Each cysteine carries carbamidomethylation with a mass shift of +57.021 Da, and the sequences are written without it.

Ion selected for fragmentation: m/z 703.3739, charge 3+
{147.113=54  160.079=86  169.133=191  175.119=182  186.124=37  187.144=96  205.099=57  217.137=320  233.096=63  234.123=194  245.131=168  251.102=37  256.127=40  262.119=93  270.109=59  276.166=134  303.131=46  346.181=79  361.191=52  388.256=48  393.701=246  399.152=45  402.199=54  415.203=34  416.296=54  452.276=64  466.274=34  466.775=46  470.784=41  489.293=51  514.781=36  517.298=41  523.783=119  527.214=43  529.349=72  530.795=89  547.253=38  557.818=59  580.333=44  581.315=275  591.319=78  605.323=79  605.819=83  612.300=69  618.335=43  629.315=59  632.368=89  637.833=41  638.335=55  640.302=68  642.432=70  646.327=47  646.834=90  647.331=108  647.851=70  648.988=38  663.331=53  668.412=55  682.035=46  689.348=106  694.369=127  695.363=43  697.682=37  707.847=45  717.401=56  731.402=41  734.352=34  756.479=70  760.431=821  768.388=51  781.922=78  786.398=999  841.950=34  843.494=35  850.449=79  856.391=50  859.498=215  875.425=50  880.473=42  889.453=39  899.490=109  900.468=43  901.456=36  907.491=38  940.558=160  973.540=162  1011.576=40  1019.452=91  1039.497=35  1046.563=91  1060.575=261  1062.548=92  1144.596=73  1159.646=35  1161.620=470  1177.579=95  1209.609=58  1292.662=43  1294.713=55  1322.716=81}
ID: RGFKVETLDYLPGDEAGIK
Assignment confidence: confident, 99%
Mods: none
Molecular formula: C95H150N24O30
Mass error: +2.3 ppm
Intensity explained: 27%
Bonds covered: 10 of 18
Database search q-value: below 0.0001
Protein's organism: Bacillus atrophaeus
Order taken from the database: R1-K4, V5-E6, T7-L8, G13-D14, A16-I18
Marked peaks: {"y(1)": 147.113, "y(4)": 388.256, "y(5)": 517.298, "y(7)": 689.348, "y(8)": 786.398, "y(8)^2+": 393.701, "y(9)": 899.490, "y(10)": 1062.548, "y(11)": 1177.579, "b(4)": 489.293, "b(6)": 717.401, "b(8)^2+": 466.274, "b(9)": 1046.563, "b(9)^2+": 523.783, "b(10)": 1209.609, "b(10)^2+": 605.323, "b(11)": 1322.716, "y(8)-H2O": 768.388, "b(9)-H2O^2+": 514.781, "a(11)": 1294.713, "internal-PGD": 270.109, "internal-PGDE": 399.152, "b(10)^2+ 13C": 605.819}

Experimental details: The sample was obtained from Bacillus atrophaeus ATCC 9372. Digestion enzyme: trypsin. Spectra from Q Exactive HF.